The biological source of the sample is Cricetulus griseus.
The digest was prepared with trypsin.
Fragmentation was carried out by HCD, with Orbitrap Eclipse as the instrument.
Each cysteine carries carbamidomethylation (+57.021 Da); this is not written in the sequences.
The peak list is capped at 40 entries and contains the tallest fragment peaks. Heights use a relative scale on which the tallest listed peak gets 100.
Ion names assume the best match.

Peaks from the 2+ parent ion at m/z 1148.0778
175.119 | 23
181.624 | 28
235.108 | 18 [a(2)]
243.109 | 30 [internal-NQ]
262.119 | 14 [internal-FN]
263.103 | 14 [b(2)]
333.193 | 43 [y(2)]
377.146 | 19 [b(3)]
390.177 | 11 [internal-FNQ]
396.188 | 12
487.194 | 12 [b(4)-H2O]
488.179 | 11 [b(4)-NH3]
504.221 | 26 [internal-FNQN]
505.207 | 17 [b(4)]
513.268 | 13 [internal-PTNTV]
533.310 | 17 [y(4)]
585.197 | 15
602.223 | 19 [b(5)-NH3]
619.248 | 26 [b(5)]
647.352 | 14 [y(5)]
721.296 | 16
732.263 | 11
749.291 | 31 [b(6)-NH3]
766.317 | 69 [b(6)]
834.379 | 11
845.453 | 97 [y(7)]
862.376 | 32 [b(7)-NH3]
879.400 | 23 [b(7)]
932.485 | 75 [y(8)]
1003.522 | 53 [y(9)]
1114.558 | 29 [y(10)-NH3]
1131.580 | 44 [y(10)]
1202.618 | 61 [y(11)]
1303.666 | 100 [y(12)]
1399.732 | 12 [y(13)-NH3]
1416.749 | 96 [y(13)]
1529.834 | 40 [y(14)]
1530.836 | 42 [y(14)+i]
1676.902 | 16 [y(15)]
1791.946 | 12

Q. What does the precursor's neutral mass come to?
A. Neutral mass = 2 × (m/z − 1.00728) = 2294.141 Da.

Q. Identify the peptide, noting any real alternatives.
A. DFNQNFILTAQASPTNTVWK
Chance of being right: 0.99